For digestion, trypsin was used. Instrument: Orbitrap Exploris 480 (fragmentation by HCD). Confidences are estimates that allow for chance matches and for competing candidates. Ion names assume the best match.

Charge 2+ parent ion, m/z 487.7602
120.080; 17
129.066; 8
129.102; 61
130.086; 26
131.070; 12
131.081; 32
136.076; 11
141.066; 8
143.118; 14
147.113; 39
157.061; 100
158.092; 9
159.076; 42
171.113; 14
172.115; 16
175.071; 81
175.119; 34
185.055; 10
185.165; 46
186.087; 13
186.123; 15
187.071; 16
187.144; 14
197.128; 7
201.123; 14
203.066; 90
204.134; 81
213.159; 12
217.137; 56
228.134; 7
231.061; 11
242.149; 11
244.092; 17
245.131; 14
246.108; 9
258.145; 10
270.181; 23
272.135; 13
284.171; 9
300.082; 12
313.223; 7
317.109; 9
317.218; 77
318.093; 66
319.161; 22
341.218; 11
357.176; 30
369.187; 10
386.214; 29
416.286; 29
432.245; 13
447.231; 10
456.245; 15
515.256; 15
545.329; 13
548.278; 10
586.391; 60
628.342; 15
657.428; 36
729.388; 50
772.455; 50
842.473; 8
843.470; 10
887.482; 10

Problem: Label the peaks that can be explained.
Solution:
y1	147.113
y2	204.134
y3	317.218
y4	416.286
y6	586.391
y7	657.428
y8	772.455
y9	887.482
b2	203.066
b3	318.093
y1-H2O	129.102
y1-NH3	130.086
y2-H2O	186.123
b2-H2O	185.055
b3-H2O	300.082
a2	175.071
int AG	129.066
int GL-CO	143.118
int DA-CO	159.076
int GL	171.113
int LV-CO	185.165
int DA	187.071
int LV	213.159
int DD	231.061
int AGL	242.149
int DAG	244.092
int GLV	270.181
int AGLV	341.218
int DAGL	357.176

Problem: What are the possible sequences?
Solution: SDDAGLVLGK (high)